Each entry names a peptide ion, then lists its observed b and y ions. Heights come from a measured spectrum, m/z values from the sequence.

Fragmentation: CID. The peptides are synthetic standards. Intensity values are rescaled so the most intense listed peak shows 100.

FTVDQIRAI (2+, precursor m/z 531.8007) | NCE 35
203.139 / 10.89 "y2"
249.123 / 32.10 "b2"
300.695 / 1.13 "y5++"
348.192 / 1.46 "b3"
358.208 / 0.38 "y6++"
359.240 / 57.71 "y3"
407.743 / 17.09 "y7++"
430.735 / 13.35 "b7++"
458.267 / 4.44 "y8++"
463.219 / 17.88 "b4"
466.253 / 43.46 "b8++"
472.324 / 43.63 "y4"
591.277 / 13.46 "b5"
600.383 / 28.37 "y5"
704.361 / 15.28 "b6"
715.410 / 69.68 "y6"
814.478 / 100.00 "y7"
860.462 / 29.98 "b7"
915.526 / 7.22 "y8"
931.500 / 9.38 "b8"

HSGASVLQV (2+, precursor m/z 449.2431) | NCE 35
177.082 / 0.01 "b4++"
225.098 / 0.36 "b2"
246.145 / 16.22 "y2"
270.132 / 2.53 "b6++"
282.120 / 0.07 "b3"
326.674 / 100.00 "b7++"
353.157 / 1.07 "b4"
359.229 / 8.48 "y3"
390.704 / 76.51 "b8++"
440.189 / 18.32 "b5"
458.297 / 0.52 "y4"
539.257 / 49.12 "b6"
545.329 / 0.56 "y5"
616.366 / 0.07 "y6"
652.341 / 36.99 "b7"
673.388 / 0.14 "y7"
760.420 / 0.03 "y8"
780.400 / 25.90 "b8"

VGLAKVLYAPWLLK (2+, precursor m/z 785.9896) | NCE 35
260.197 / 2.81 "y2"
270.181 / 5.18 "b3"
341.218 / 14.14 "b4"
341.237 / 14.14 "b7++"
373.281 / 3.79 "y3"
445.760 / 0.21 "y7++"
458.287 / 0.26 "b9++"
469.313 / 15.19 "b5"
502.302 / 0.15 "y8++"
506.813 / 2.00 "b10++"
559.360 / 2.27 "y4"
568.382 / 41.67 "b6"
599.853 / 6.45 "b11++"
615.884 / 16.10 "y10++"
651.403 / 12.32 "y11++"
656.395 / 49.66 "b12++"
656.413 / 49.66 "y5"
681.466 / 42.80 "b7"
707.945 / 7.10 "y12++"
712.937 / 1.42 "b13++"
727.450 / 43.24 "y6"
736.455 / 6.92 "y13++"
844.529 / 31.79 "b8"
890.513 / 66.50 "y7"
915.566 / 33.91 "b9"
1003.598 / 100.00 "y8"
1012.619 / 1.50 "b10"
1102.666 / 81.05 "y9"
1198.698 / 7.53 "b11"
1230.761 / 14.58 "y10"
1301.798 / 3.07 "y11"
1311.782 / 9.17 "b12"
1414.882 / 0.07 "y12"
1424.866 / 8.37 "b13"

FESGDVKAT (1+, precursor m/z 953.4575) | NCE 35
277.118 / 1.43 "b2"
319.198 / 8.97 "y3"
364.150 / 1.01 "b3"
418.266 / 13.72 "y4"
421.172 / 0.39 "b4"
533.293 / 1.18 "y5"
536.199 / 7.31 "b5"
590.314 / 5.96 "y6"
635.267 / 24.80 "b6"
677.346 / 18.10 "y7"
763.362 / 18.70 "b7"
806.389 / 7.22 "y8"
834.399 / 100.00 "b8"

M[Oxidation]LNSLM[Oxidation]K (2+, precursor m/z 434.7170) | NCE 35
147.113 / 10.19 "y1"
261.127 / 30.18 "b2"
294.148 / 13.16 "y2"
361.199 / 4.60 "y6++"
375.170 / 11.20 "b3"
407.232 / 22.64 "y3"
462.202 / 4.30 "b4"
494.264 / 27.10 "y4"
575.286 / 2.75 "b5"
608.307 / 100.00 "y5"
721.391 / 12.01 "y6"
722.321 / 16.87 "b6"

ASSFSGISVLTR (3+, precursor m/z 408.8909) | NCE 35
159.076 / 14.84 "b2"
175.119 / 2.97 "y1"
195.129 / 2.54 "y3++"
244.663 / 10.27 "y4++"
246.108 / 1.00 "b3"
276.167 / 14.01 "y2"
288.179 / 54.44 "y5++"
344.721 / 14.60 "y6++"
373.232 / 5.30 "y7++"
389.251 / 100.00 "y3"
393.177 / 4.85 "b4"
416.748 / 1.44 "y8++"
480.209 / 3.57 "b5"
488.319 / 28.05 "y4"
490.282 / 6.06 "y9++"
533.798 / 31.42 "y10++"
537.230 / 18.99 "b6"
575.351 / 40.19 "y5"
577.314 / 3.88 "y11++"
650.314 / 33.84 "b7"
688.435 / 0.85 "y6"
737.346 / 13.31 "b8"
745.457 / 0.36 "y7"
832.489 / 1.29 "y8"
836.415 / 3.13 "b9"
949.499 / 0.07 "b10"